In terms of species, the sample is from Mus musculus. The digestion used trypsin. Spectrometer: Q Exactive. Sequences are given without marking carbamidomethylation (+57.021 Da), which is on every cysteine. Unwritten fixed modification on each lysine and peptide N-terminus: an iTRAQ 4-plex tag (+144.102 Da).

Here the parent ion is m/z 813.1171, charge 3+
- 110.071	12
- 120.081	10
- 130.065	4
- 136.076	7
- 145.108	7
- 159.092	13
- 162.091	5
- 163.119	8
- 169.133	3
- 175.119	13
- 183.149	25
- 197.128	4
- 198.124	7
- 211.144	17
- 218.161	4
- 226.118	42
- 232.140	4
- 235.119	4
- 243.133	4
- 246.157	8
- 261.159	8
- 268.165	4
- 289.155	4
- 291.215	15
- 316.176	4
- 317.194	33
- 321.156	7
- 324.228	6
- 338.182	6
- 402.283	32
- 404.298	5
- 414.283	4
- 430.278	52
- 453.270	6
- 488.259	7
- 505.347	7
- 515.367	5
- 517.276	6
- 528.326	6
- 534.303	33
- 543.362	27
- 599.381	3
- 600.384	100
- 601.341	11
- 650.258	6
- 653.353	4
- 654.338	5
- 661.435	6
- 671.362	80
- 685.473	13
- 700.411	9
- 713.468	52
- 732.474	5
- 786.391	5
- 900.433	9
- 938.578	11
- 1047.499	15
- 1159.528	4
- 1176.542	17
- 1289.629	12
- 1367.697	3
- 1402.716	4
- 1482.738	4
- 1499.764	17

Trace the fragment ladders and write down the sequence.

For the precursor at m/z 813.1171 in charge state 3+, the neutral mass is 2436.329 Da.

y series read C-terminus first; origin at water plus a proton (19.018):
y1 175.119: +156.101 = R
y2 338.182: +163.063 = Y
y4 534.303: +196.121 = possibly P + V (order not shown)
y5 671.362: +137.059 = H
y6 786.391: +115.029 = D
y7 900.433: +114.042 = N
y8 1047.499: +147.066 = F
y9 1176.542: +129.043 = E
y10 1289.629: +113.087 = L/I
y11 1402.716: +113.087 = L/I
y12 1499.764: +97.048 = P
Subtracting the last y ion from MH+: 937.57 = unidentified residues

From the N-terminus, the b series, with one proton (1.007) as its origin:
b1 246.157: +245.150 = T with the terminal +144.10
b2 317.194: +71.037 = A
b3 430.278: +113.084 = L/I
b4 543.362: +113.084 = L/I
b5 600.384: +57.022 = G
b6 713.468: +113.084 = L/I
b8 938.578: +225.110 = possibly P + Q (order not shown)

So far the sequence reads TALLGL[gap 225.110]PLLEFNDH[gap 196.121]YR, with masses in place of the unread parts. Mass does not tell L from I, so L stands for either.

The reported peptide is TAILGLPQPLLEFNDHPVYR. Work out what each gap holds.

225.110 = PQ (calculated 225.111)
196.121 = PV (calculated 196.121)
Calculated mass 2436.329 Da; observed 2436.329 Da.

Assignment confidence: very high
Marked peaks: 600.38 -> b5 | 671.36 -> y5 | 430.28 -> b3 | 713.47 -> b6 | 226.12 -> internal-PQ | 534.30 -> y4 | 317.19 -> b2 | 402.28 -> a3 | 543.36 -> b4 | 183.15 -> internal-LP-CO | 211.14 -> internal-LP | 1499.76 -> y12 | 1176.54 -> y9 | 1047.50 -> y8 | 685.47 -> a6 | 175.12 -> y1 | 1289.63 -> y10 | 110.07 -> H immonium | 938.58 -> b8 | 120.08 -> F immonium | 900.43 -> y7 | 246.16 -> b1 | 136.08 -> Y immonium | 198.12 -> internal-PQ-CO | 321.16 -> y2-NH3 | 145.11 -> cleaved tag | 338.18 -> y2 | 453.27 -> internal-PLLE | 517.28 -> y4-NH3 | 324.23 -> internal-PLL | 654.34 -> y5-NH3 | 786.39 -> y6 | 515.37 -> a4 | 218.16 -> a1 | 243.13 -> internal-LE | 1402.72 -> y11 | 197.13 -> internal-PV | 1482.74 -> y12-NH3 | 268.17 -> internal-GLP | 235.12 -> internal-HP | 169.13 -> internal-PV-CO